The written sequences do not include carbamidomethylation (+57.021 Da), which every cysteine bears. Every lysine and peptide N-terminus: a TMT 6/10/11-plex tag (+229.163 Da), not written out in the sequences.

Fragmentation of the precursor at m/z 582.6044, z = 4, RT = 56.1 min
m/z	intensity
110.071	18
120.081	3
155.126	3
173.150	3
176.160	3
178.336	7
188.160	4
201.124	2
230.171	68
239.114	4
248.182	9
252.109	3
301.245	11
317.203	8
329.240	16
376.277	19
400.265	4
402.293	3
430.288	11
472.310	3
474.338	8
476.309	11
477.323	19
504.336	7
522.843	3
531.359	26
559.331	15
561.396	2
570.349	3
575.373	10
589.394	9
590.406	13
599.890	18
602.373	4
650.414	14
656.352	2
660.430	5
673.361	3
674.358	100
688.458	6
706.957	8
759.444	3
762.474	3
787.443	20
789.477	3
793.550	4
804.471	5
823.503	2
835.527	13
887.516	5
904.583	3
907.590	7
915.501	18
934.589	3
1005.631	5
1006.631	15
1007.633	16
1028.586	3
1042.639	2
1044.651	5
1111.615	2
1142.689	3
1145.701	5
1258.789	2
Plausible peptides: {"SLEDLQLTHNKITK": 0.99}
PTMs: only the fixed ones; Formula: C95[13C]12H182N23[15N]3O30; Mass error: +2.4 ppm; Bond coverage: 13 of 13; Species: Homo sapiens; Order not shown by the fragments: none
Peaks accounted for: 376.28 = y1, 477.32 = y2, 590.41 = y3, 474.34 = y4(2+), 531.36 = y5(2+), 599.89 = y6(2+), 400.27 = y6(3+), 650.41 = y7(2+), 706.96 = y8(2+), 317.20 = b1, 430.29 = b2, 559.33 = b3, 674.36 = b4, 787.44 = b5, 915.50 = b6, 1028.59 = b7, 522.84 = y5-NH3(2+), 762.47 = y9-NH3(2+), 656.35 = b4-H2O, 1111.62 = b8-H2O, 402.29 = a2, 759.44 = a5, 239.11 = internal TH, 252.11 = internal HN, 472.31 = internal NK, 110.07 = immonium H, 230.17 = whole tag

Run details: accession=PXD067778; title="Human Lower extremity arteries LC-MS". The sample comes from Homo sapiens. Recorded for this sample: material: lower extremity artery. Digestion protease: trypsin. The instrument was TripleTOF 5600, and the fragmentation method was HCD.